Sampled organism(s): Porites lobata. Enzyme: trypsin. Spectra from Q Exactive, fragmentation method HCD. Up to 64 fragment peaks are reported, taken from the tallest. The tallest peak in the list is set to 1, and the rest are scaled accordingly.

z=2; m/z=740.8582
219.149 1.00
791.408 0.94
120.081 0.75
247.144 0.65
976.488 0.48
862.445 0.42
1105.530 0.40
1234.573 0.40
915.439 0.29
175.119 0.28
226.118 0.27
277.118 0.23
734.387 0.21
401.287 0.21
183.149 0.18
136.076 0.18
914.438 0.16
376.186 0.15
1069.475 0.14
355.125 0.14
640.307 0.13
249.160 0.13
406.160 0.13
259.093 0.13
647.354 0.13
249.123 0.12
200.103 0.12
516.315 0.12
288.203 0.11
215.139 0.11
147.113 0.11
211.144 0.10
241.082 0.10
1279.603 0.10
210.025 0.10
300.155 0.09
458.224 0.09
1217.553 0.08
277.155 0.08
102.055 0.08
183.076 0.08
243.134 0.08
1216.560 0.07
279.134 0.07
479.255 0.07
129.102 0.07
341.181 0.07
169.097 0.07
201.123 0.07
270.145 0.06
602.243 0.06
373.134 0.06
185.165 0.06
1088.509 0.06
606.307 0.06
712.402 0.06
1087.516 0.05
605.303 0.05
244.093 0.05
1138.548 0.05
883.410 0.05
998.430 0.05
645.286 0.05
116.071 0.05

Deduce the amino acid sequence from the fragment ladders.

Neutral precursor mass: 1479.702 Da, from m/z 740.8582 at charge 2+.

The y series is read from the C-terminus and starts from water plus a proton (19.018):
y1 175.119: +156.101 = R
y2 288.203: +113.084 = L/I
y3 401.287: +113.084 = L/I
y4 516.315: +115.028 = D
y5 647.354: +131.039 = M
y6 734.387: +87.033 = S
y7 791.408: +57.021 = G
y8 862.445: +71.037 = A
y9 976.488: +114.043 = N
y10 1105.530: +129.042 = E
y11 1234.573: +129.043 = E
Step from the last y ion to MH+: 246.14 = maybe F + V; order not shown

In the b series, reading runs from the N-terminus and begins at a proton (1.007):
b2 247.144: +246.137 = maybe F + V; order not shown
b3 376.186: +129.042 = E

Combined: (246.137 Da)EENAGSMDLLR. These steps give only the mass of each gap. L stands for leucine or isoleucine, which have the same mass.

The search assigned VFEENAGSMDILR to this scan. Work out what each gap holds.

- VF: calculated 246.137, observed 246.137
Peptide mass: 1479.703 Da (calculated).

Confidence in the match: 0.99
Fragment matches: immonium E (102.055), immonium F (120.081), y(1) (175.119), a(2) (219.149), internal-EE-H2O (241.082), internal-EN (244.093), b(2) (247.144), internal-FE-CO (249.123), internal-EE (259.093), internal-FE (277.118), y(2) (288.203), internal-EEN-H2O (355.125), internal-EEN (373.134), b(3) (376.186), y(3) (401.287), internal-FEE (406.160), y(4) (516.315), b(5)-NH3 (602.243), y(5) (647.354), y(6) (734.387), y(7) (791.408), y(8) (862.445), y(9) (976.488), y(10)-H2O (1087.516), y(10)-NH3 (1088.509), y(10) (1105.530), y(11)-H2O (1216.560), y(11)-NH3 (1217.553), y(11) (1234.573)